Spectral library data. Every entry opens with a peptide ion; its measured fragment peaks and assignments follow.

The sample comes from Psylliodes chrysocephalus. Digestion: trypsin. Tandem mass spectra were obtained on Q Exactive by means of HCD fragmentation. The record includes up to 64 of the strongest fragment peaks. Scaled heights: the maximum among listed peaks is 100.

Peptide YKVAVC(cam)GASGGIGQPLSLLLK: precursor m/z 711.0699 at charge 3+
147.113|13 = y1+
159.092|5
169.061|6
171.113|6 = int VA
183.150|7 = int PL-CO
185.165|5
186.088|12 = int GQ
199.181|4 = int LL-CO
200.140|9
201.123|6 = int LS
211.143|4 = int PL
216.098|5 = int GAS
227.175|5 = int LL
228.134|7 = int GGI
229.118|5
231.113|4
249.123|6
260.197|8 = y2+
277.117|4
285.119|4
289.096|7 = int C(cam)GA
292.164|10 = b2+
298.175|5 = int PLS
305.133|5
314.206|4 = int LSL
373.280|9 = y3+
392.271|41 = y7++
398.275|3 = int KVAV
411.260|6 = int PLSL
426.271|4
447.295|4 = y8-H2O++
462.267|5 = b4+
476.221|4
486.365|6 = y4+
524.345|11 = int PLSLL
561.344|8 = b5+
568.299|9
573.398|14 = y5+
598.294|5
637.429|9 = int PLSLLL
686.475|8 = y6+
693.355|5
702.353|5
719.365|5
721.368|5 = b6+
726.398|5
735.404|9
766.358|5
783.535|100 = y7+
849.428|7 = b8+
894.559|5 = y8-NH3+
911.586|6 = y8+
929.455|5
931.510|4
936.460|5 = b9+
951.585|7 = y9-NH3+
968.617|38 = y9+
993.472|8 = b10+
1004.490|6
1050.502|36 = b11+
1163.589|10 = b12+
1195.734|4 = y12+
1220.599|5 = b13+
1348.653|5 = b14+
Match confidence: high, 99%

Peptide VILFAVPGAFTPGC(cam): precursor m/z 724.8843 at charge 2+
120.081|10 = immonium F
136.076|5
155.082|7 = int PG
162.022|2
171.113|2 = int AV
172.108|1
179.048|21 = y1+
185.165|8 = a2+
199.108|2 = int TP
199.180|2 = int IL-CO
213.160|13 = b2+
219.113|3 = int FA
226.118|7 = int PGA
227.176|2 = int IL
233.165|3 = int LF-CO
236.070|23 = y2+
256.128|1 = int TPG
261.160|5 = int LF
270.181|3
283.144|2
284.196|2
315.112|2 = y3-H2O+
318.180|8 = int FAV
326.243|8 = b3+
332.197|10 = int LFA
333.122|100 = y3+
345.192|5
360.229|1
373.187|7 = int PGAF
374.240|3 = int ILF
383.265|6
386.243|2
397.279|4
403.270|6
411.205|2
417.246|6
418.255|1
430.205|2
431.265|24 = int LFAV
434.170|13 = y4+
445.276|7
446.231|3
456.224|20
473.316|4 = b4+
474.234|20 = int PGAFT
485.310|3
496.350|4
499.326|4
502.337|4
516.354|5 = a5+
530.334|13
544.349|19 = b5+
553.276|1
555.292|2
573.300|2
598.398|3
615.429|3
643.417|6 = b6+
677.377|1
746.390|2
762.324|1
788.338|6 = y8-H2O+
790.462|1
806.350|32 = y8+
Match confidence: high, 99%

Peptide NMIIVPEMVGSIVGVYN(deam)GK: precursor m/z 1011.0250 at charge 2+
168.066|4
170.092|6
175.119|3
199.181|3 = int II-CO
204.087|10
204.134|5 = y2+
214.119|3
218.096|15 = a2+
227.102|3 = int PE
227.175|7 = int II
245.132|2 = int MI
246.091|44 = b2+
319.161|9 = y3+
327.203|5
331.180|10 = a3+
342.146|4 = b3-NH3+
345.159|6
358.143|5 = int PEM
358.216|2 = int MII
359.175|100 = b3+
366.139|3
413.221|4
430.250|3
455.232|4 = b4-NH3+
457.212|5 = int VPEM
458.244|12
472.259|50 = b4+
482.224|10 = y4+
514.229|3
526.312|3
543.337|3
554.301|3 = b5-NH3+
571.329|10 = b5+
581.293|2 = y5+
601.261|3 = int PEMVGS
638.314|15 = y6+
661.305|3
686.356|2
696.340|6
714.352|5
725.867|7 = y14++
737.384|11 = y7+
775.414|2
795.408|4
813.419|7
850.471|3 = y8+
852.433|2
870.442|3
937.501|3 = y9+
951.501|2
969.508|8
994.521|12 = y10+
1088.488|3
1093.590|5 = y11+
1132.575|4
1224.634|5 = y12+
1247.597|8
1248.576|5
1432.724|7 = y14-H2O+
1433.700|4 = y14-NH3+
1450.726|68 = y14+
1452.692|2
1549.796|13 = y15+
1662.881|8 = y16+
Match confidence: high, 99%

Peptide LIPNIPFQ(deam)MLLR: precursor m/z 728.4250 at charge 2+
100.606|3
100.614|2
120.081|5 = immonium F
129.103|4
136.076|4
147.112|3
155.082|2
167.081|3
175.119|5 = y1+
184.109|5 = int PN-CO
185.165|4
186.087|2
199.181|27 = a2+
200.140|3 = int NI-CO
201.124|6
212.103|100 = int PN
213.159|3
218.151|2
225.124|2
227.176|7 = b2+
228.135|3 = int NI
230.114|2
242.150|6
269.124|3
280.165|4
297.192|8
299.169|2
305.182|4
325.187|42 = int IPN
356.192|4
436.223|4
438.272|2 = b4+
453.249|8 = y7++
469.279|2
509.792|3 = y8++
532.328|4 = y4+
598.805|3
599.291|7
606.828|2 = y10-NH3++
614.849|2
615.342|17 = y10++
661.370|2 = y5+
708.355|2
712.371|4
730.419|2
749.873|4
758.879|3
783.414|2
785.394|3
794.902|2
808.440|6 = y6+
815.386|3
897.449|7
904.509|17
905.493|97 = y7+
996.513|5
1018.580|9 = y8+
1029.563|2
1109.605|3
1132.616|7 = y9+
1196.588|2
1197.605|3
1228.687|3
1229.672|24 = y10+
Match confidence: high, 99%